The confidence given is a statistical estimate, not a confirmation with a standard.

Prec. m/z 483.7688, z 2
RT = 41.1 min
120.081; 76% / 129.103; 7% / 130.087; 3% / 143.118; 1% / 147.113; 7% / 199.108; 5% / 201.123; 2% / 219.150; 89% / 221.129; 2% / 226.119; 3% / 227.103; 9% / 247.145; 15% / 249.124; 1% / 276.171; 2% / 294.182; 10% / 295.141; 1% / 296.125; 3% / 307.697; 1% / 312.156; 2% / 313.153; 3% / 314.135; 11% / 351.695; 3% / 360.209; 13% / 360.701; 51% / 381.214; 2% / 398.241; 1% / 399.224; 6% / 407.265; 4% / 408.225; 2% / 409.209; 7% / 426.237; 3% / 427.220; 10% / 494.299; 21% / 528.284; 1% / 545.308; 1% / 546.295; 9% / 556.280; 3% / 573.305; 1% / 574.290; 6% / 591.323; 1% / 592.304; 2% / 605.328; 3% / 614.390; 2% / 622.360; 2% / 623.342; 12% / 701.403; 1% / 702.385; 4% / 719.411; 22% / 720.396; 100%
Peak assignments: y6 720.396, a2 219.150, imm(F) 120.081, y6++ 360.701, y4 494.299, b2 247.145, y5 623.342, int. PQ[Deamidated]S 314.135, y2 294.182, int. PQ[Deamidated]SL 427.220, int. PQ[Deamidated] 227.103, y1 147.113, y1-H2O 129.103, int. PQ[Deamidated]SLF 574.290, int. PQ[Deamidated]-CO 199.108, y3 407.265, y6-H2O 702.385, y1-NH3 130.087, int. PQ[Deamidated]S-H2O 296.125, y5-H2O 605.328, y6-H2O++ 351.695, y2-H2O 276.171, int. SL 201.123
Peptide candidates:
* FVPQ[Deamidated]SLFK [confident]
PTMs: deamidation on Q4
Formula: C48H71N9O12
Calculated monoisotopic mass: 965.5222 Da
Explained intensity: 83%
Bonds covered: 6 of 7
Species: Homo sapiens
Precursor neutral mass: 965.523 Da

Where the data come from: Origin (species): Homo sapiens. Protein cleavage by trypsin. The fragments were produced by HCD.